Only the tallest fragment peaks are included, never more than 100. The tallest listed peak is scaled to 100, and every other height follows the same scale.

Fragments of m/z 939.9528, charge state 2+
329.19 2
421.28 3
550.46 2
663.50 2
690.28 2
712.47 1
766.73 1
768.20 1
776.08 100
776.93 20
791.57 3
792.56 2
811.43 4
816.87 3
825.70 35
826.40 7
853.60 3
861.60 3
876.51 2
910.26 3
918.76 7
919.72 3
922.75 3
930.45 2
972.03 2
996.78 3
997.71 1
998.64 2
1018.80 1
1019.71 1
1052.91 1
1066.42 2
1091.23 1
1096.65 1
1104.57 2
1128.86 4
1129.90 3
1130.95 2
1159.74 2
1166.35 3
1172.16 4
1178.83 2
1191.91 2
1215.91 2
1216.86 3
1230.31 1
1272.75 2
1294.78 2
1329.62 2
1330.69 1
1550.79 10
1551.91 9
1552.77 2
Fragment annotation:
421.28 y(3)
663.50 y(5)
791.57 y(6)
1191.91 y(10)
1550.79 y(13)
776.08 y(13)++
825.70 y(14)++
1551.91 y(13) iso1
Ranked matches:
- (+43.01)-WVPFDGDDIQLEFVR [85%]
Modified residues: carbamylation on the N-terminus
Elemental formula: C87H123N21O26
Precursor mass error: -2.0 ppm
Matched intensity: 58%
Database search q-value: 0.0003
Order not fixed by the main ion series: P3-D5, G6-I9, L11-E12, F13-R15

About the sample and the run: The study's record names Homo sapiens and Mus musculus. Conditions of this sample: method: CID, ion trap MS/MS peak list (MaxQuant). Digested with trypsin. Fragment tolerance: 0.5 m/z.